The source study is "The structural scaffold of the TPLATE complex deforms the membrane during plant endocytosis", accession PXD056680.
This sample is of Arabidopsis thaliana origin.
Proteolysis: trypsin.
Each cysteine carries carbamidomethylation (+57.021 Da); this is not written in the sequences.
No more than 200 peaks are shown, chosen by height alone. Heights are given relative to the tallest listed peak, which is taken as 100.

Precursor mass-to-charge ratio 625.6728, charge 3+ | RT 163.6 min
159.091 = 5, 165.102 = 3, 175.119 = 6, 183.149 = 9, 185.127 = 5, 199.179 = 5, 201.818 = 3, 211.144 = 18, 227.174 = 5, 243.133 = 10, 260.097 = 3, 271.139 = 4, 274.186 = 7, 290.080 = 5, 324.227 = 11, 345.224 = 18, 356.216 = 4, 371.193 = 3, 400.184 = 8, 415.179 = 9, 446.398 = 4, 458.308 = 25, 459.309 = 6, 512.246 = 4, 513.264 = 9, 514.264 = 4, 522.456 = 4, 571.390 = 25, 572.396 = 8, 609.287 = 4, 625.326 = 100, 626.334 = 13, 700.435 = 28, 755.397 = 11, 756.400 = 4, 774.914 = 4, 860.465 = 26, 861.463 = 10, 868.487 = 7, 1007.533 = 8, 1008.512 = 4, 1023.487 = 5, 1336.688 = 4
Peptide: AAQEILELFCELIAVR
Match probability: 0.99
Mods: only the fixed ones
Molecular formula: C84H139N21O25S
Calculated mass: 1873.9972 Da
Precursor mass error: -0.3 ppm
Explained intensity: 55%
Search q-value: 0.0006
Precursor neutral mass: 1873.997 Da
Specificity: one end was not made by the enzyme
Residues whose order the peaks leave open: A1-Q3, L6-E7
Peak labels: 175.119 [y1], 185.127 [int IA], 199.179 [int IL-28], 227.174 [int IL], 243.133 [int EI], 271.139 [b3], 274.186 [y2], 290.080 [int CE], 345.224 [y3], 356.216 [int EIL], 371.193 [int QEI], 400.184 [b4], 458.308 [y4], 459.309 [y4 iso1], 513.264 [b5], 514.264 [b5 iso1], 571.390 [y5], 572.396 [y5 iso1], 700.435 [y6], 755.397 [b7], 756.400 [b7 iso1], 860.465 [y7], 861.463 [y7 iso1], 868.487 [b8], 1007.533 [y8]